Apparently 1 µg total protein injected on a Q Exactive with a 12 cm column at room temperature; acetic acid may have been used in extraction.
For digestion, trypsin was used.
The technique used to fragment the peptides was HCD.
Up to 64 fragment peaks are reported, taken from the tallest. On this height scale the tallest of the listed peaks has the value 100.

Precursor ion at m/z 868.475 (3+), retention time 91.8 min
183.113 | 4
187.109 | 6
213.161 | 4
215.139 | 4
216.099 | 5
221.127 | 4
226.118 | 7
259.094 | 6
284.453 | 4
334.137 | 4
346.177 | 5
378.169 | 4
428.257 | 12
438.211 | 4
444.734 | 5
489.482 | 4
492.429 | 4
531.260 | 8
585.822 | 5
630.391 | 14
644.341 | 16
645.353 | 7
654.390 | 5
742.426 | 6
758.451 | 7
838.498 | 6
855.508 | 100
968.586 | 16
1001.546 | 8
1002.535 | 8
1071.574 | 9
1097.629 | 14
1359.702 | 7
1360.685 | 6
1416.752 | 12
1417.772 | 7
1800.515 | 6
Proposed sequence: TPFGQLPFLSVDGFEIPQSAAILR
Estimated probability: 90%
Chemical formula: C122H187N29O34
Neutral mass: 2602.403 Da
Annotation:
630.391: y6
758.451: y7
855.508: y8
428.257: y8(2+)
968.586: y9
1097.629: y10
1416.752: y13
346.177: b3
531.260: b5
644.341: b6
1001.546: b9
1359.702: b13
187.109: internal-SV
216.099: internal-QS
226.118: internal-PQ